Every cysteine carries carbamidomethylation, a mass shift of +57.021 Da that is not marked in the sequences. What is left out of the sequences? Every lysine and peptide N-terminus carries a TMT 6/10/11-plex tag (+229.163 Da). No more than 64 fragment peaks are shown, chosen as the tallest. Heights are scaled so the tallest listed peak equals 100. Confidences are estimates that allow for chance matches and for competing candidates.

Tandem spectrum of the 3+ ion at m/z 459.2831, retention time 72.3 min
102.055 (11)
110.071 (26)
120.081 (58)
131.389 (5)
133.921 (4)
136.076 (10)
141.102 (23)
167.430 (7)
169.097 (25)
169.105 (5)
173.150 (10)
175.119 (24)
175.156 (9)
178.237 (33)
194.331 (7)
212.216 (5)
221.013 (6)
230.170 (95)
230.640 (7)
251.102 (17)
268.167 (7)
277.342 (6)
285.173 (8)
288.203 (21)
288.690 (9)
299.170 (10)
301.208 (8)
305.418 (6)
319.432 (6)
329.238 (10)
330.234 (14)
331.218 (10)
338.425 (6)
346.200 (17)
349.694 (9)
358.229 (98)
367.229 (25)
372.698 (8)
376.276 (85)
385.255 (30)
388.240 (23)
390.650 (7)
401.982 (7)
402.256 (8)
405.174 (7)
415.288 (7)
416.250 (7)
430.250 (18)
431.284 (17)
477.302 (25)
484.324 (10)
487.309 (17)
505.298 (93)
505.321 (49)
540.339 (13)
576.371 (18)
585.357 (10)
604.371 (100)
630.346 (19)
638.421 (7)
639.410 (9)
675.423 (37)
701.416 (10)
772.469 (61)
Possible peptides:
#1 QFVPAVEK, probability 0.99
Molecular formula: C59[13C]8H108N12[15N]2O16
Mass error: -0.2 ppm
Share of listed intensity explained: 61%
Backbone bonds with an ion: 7 of 7
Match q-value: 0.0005
Protein match: Elongation factor G, mitochondrial (GFM1, A0ABI7WXX5)
Neutral mass: 1374.827 Da
Order not fixed by the main ion series: none
Ion assignments: 376.276 y1 | 505.321 y2 | 675.423 y4 | 358.229 b1 | 505.298 b2 | 604.371 b3 | 701.416 b4 | 772.469 b5 | 487.309 y2-H2O | 330.234 a1 | 477.302 a2 | 576.371 a3 | 141.102 int PA-CO | 169.097 int PA | 268.167 int VPA | 102.055 imm(E) | 120.081 imm(F) | 230.170 whole tag

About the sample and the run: Derived from Felis catus. The sample: material: kidney medulla. Protein digestion was performed with trypsin. Acquired on Orbitrap Fusion Lumos.